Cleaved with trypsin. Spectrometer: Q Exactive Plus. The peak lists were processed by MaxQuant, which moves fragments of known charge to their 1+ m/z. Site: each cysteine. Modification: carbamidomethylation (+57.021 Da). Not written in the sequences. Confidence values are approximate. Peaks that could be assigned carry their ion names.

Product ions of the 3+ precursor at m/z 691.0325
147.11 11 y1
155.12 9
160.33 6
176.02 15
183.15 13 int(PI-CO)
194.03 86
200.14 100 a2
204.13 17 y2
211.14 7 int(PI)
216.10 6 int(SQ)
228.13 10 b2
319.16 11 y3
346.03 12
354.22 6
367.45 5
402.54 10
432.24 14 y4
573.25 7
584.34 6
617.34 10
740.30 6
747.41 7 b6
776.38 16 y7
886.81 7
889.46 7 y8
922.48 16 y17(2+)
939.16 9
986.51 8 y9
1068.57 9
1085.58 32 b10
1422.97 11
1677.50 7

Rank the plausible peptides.
NISLRYPPGSPISQELN[+0.9840]GK
Assignment confidence: confident
Alternative assignments: none found

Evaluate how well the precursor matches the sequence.
The m/z should be 691.0321 in theory, so the error is +0.5 ppm.

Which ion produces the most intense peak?
Peak at m/z 200.14, assigned a2: the first 2 residues (NI), charge 1+, minus CO.